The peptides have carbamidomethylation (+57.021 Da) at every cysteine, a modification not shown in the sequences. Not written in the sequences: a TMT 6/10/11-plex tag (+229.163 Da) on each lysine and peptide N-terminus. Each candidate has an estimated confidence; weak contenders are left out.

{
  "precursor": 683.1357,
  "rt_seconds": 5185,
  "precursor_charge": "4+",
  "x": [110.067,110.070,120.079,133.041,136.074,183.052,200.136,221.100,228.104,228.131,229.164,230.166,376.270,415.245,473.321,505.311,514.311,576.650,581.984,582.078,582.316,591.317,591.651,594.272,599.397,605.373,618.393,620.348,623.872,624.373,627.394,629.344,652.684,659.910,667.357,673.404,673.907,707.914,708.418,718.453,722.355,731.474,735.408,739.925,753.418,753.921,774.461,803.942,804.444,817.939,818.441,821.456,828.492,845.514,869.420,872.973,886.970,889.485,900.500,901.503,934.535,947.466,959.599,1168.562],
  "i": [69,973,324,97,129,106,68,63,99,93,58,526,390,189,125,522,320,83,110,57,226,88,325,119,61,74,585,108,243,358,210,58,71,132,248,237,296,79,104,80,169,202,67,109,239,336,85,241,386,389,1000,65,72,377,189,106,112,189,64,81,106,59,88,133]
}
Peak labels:
376.27  y1
505.31  y2
618.39  y3
731.47  y4
845.51  y5
415.25  b2
514.31  b3
627.39  b4
774.46  b5
889.49  b6
623.87  b7++
673.40  b8++
753.42  b9++
817.94  b10++
591.32  b11+++
828.49  y5-NH3
599.40  a4
200.14  internal QV-CO
228.13  internal QV
620.35  internal FDK
110.07  imm H
120.08  imm F
133.04  imm C(cam)
230.17  tag ion
624.37  b7++ M+1
673.91  b8++ M+1
753.92  b9++ M+1
Match: GQVLFDKVCEHLNLLEK [high]
Modified residues: only the fixed ones; Chemical formula: C115[13C]12H208N27[15N]3O33S; Calculated monoisotopic mass: 2728.5554 Da; Precursor error: -15.3 ppm; Share of listed intensity explained: 58%; Backbone bonds with an ion: 15 of 16; Measured neutral mass: 2728.514 Da; Stretches of unproven order: G1-Q2

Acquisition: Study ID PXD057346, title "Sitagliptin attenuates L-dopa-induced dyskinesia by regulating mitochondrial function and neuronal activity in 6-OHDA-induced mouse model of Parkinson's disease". The origin of the sample is Mus musculus. Recorded for this sample: run type: fraction series; material: striatum; mixed conditions: vehicle + L-dopa and sitagliptin + L-dopa; fraction: fraction 01. The digest was prepared with trypsin. Instrument and fragmentation method: Orbitrap Exploris 240, HCD.